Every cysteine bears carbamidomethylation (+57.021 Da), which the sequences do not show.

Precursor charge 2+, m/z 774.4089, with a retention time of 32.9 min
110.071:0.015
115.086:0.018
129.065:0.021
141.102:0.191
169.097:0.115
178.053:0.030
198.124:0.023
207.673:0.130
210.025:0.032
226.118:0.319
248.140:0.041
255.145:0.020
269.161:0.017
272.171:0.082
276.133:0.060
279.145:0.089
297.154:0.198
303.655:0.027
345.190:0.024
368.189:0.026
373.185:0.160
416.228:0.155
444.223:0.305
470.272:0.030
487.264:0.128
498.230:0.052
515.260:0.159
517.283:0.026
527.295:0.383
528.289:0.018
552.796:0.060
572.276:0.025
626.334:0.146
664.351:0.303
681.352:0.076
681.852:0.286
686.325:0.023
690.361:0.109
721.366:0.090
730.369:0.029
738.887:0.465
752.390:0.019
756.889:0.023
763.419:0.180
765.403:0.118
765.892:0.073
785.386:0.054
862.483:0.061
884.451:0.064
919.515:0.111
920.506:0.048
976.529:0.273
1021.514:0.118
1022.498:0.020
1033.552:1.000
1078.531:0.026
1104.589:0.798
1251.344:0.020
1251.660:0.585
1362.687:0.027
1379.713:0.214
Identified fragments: 272.17 (y2), 470.27 (y4), 527.30 (y5), 664.35 (y6), 763.42 (y7), 862.48 (y8), 919.52 (y9), 976.53 (y10), 1033.55 (y11), 517.28 (y11^2+), 1104.59 (y12), 552.80 (y12^2+), 1251.66 (y13), 626.33 (y13^2+), 1379.71 (y14), 690.36 (y14^2+), 738.89 (y15^2+), 169.10 (b2), 297.15 (b3), 444.22 (b4), 515.26 (b5), 572.28 (b6), 686.33 (b8), 785.39 (b9), 884.45 (b10), 1021.51 (b11), 1078.53 (b12), 255.15 (y2-NH3), 1362.69 (y14-NH3), 681.35 (y14-H2O^2+), 681.85 (y14-NH3^2+), 730.37 (y15-NH3^2+), 279.15 (b3-H2O), 498.23 (b5-NH3), 141.10 (a2), 269.16 (a3), 416.23 (a4), 487.26 (a5), 765.40 (precursor-H2O^2+), 765.89 (precursor-NH3^2+), 129.07 (int(AG)), 198.12 (int(PQ-CO)), 226.12 (int(PQ)), 248.14 (int(QF-CO)), 276.13 (int(QF)), 373.19 (int(PQF)), 110.07 (immonium H)
ID: APQFAGGGVVHGPTPR
Confidence in the match: 99%
PTMs: none; Precursor mass error: +1.8 ppm; Matched intensity: 94%; Bond coverage: 13 of 15; Protein match: Large ribosomal subunit protein uL4 (rplD, A0A9R0NR99); Organism: Amycolatopsis mediterranei; Precursor neutral mass: 1546.803 Da

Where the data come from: Sample from Amycolatopsis mediterranei S699. Experimental condition: material: cells. Proteins were proteolysed with trypsin. Instrument for these spectra: Q Exactive.